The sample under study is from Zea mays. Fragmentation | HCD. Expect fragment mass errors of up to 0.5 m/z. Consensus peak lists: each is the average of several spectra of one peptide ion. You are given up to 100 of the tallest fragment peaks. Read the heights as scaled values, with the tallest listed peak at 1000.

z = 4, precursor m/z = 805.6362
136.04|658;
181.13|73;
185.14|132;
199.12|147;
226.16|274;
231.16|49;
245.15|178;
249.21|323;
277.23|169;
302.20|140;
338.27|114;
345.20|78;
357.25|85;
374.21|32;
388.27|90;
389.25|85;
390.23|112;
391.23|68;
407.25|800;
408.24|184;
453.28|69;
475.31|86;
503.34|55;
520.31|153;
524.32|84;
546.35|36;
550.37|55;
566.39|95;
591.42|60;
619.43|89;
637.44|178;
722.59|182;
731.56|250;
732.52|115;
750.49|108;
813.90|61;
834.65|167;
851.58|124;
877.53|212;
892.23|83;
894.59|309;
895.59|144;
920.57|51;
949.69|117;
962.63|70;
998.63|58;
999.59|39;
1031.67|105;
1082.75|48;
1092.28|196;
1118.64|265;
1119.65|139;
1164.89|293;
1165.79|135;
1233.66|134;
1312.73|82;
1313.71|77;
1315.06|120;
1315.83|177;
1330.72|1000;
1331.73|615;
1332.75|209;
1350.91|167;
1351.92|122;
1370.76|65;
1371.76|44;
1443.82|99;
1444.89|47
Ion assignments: 619.43 (y5) | 1119.65 (y9) | 1233.66 (y10 +N) | 1330.72 (y11 +P) | 1443.82 (y12 +L) | 722.59 (y12 2+) | 834.65 (y14 2+ +SH) | 1164.89 (y20 2+) | 1315.06 (y23 2+ +GDE) | 407.25 (b3 +NEY) | 591.42 (b5 +LA) | 388.27 (y3-NH3) | 1312.73 (y11-H2O) | 1031.67 (y18-H2O 2+) | 226.16 (b2-H2O) | 390.23 (b3-NH3) | 520.31 (y4 or b4) | 877.53 (y7-H2O or y23 3+) | 1350.91 (y24 2+ or b24 2+) | 136.04 (Imm-Y) | 408.24 (b3 isotope) | 1331.73 (y11 isotope) | 1444.89 (y12 isotope)
Rank 1: NEYLAGDEFTLADLSHLPNSHYIVN(deam)TER
ID confidence: likely, 70%
Not ruled out: NEYLAGDEFTLADLSHLPN(deam)SHYIVNTER - unlikely, 30%
The fragments leave the site open.